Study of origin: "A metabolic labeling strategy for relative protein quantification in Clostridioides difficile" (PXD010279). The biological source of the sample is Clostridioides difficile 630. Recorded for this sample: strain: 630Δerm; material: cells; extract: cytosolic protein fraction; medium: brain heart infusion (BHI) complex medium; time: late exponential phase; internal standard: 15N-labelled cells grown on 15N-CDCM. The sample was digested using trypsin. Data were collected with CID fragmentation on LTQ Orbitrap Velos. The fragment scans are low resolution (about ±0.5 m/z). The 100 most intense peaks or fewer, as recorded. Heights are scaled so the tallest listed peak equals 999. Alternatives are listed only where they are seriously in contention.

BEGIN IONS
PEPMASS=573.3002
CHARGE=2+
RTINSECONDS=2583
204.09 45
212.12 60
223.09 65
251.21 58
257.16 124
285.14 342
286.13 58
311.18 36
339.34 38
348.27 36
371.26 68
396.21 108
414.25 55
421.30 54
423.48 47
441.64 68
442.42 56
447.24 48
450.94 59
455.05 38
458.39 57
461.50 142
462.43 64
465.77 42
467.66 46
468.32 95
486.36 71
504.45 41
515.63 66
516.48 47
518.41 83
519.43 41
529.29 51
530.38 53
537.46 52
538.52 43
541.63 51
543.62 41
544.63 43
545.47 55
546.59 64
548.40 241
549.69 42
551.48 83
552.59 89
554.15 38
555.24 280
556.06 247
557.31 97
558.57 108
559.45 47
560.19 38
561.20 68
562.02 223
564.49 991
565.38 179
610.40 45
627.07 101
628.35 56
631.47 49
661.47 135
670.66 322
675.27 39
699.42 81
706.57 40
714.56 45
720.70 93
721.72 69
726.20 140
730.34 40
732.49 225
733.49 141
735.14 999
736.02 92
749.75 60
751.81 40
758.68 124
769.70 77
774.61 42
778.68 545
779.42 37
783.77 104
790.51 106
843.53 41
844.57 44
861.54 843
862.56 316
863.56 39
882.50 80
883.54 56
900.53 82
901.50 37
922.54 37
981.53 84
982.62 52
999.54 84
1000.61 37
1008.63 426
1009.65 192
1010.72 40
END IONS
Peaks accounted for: y4 at 447.24, y5 +A at 518.41, y6 +I at 631.47, y7 +T at 732.49, y8 +E at 861.54, y9 +F at 1008.63, b2 +HF at 285.14, b3 +E at 414.25, b5 +TI at 628.35, b6 +A at 699.42, b8 +NS at 900.53, b9 +V at 999.54, y7-H2O at 714.56, y8-H2O at 843.53, b3-H2O at 396.21, b5-H2O at 610.40, b8-H2O at 882.50, b9-H2O at 981.53, a2 at 257.16, precursor-H2O 2+ at 564.49, y8 iso1 at 862.56, b8 iso1 at 901.50, b9 iso1 at 1000.61, y9 iso1 at 1009.65
Candidate peptides:
* HFETIANSVK - 0.99
Modifications: none | Molecular formula: C51H80N14O16 | Error: -1.6 ppm | Intensity explained: 38% | Cleavages seen: 8 of 9 | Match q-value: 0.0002 | Observed mass: 1144.586 Da | Stretches of unproven order: N7-S8